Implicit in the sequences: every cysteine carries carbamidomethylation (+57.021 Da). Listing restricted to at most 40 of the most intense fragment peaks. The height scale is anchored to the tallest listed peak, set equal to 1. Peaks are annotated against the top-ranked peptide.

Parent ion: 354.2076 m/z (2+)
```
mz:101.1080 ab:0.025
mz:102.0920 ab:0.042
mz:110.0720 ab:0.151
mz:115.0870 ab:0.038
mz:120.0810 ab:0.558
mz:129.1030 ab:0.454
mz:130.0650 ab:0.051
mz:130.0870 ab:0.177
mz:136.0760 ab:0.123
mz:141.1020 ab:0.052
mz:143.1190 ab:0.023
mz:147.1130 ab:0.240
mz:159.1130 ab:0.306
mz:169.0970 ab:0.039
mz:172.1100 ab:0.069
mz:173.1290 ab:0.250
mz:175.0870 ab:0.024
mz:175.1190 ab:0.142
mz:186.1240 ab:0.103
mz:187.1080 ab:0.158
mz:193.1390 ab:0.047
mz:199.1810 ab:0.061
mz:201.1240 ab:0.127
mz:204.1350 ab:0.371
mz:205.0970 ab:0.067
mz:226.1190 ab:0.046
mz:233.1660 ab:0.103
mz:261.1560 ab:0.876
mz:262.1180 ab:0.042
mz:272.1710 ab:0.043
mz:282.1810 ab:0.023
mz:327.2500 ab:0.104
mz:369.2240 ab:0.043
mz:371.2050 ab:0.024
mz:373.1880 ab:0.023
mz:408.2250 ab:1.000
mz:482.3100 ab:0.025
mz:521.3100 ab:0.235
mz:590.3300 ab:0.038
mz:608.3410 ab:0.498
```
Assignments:
147.1130  y1
204.1350  y2
261.1560  y3
408.2250  y4
521.3100  y5
608.3410  y6
187.1080  b2
129.1030  y1-H2O
130.0870  y1-NH3
186.1240  y2-H2O
590.3300  y6-H2O
169.0970  b2-H2O
282.1810  b3-H2O
159.1130  a2
173.1290  int SI-CO
201.1240  int SI
205.0970  int FG
262.1180  int FGG
101.1080  Imm-K
120.0810  Imm-F
Match: VSIFGGK
Confidence in the match: 0.99
Formula: C33H54N8O9
Precursor error: -1.0 ppm
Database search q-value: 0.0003
Protein match: Alpha-1,4 glucan phosphorylase (NCU07027, Q7S9A9)
Taxon: Neurospora crassa
Measured neutral mass: 706.401 Da

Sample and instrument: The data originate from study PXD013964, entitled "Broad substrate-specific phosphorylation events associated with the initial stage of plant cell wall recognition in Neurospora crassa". Taxon: Neurospora crassa. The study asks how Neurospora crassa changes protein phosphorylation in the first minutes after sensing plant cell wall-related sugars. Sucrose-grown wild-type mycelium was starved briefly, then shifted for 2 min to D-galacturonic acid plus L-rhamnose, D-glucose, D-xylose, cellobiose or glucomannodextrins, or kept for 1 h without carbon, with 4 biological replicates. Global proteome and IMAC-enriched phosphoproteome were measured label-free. Sample details: strain: FGSC 2489; genotype: wild type; medium: Vogel's salts, pre-grown on 2% sucrose; treatment: D-galacturonic acid + L-rhamnose; dose: 1 mM each; time: 2 minute. Protein cleavage by trypsin. Instrument of acquisition: Q Exactive.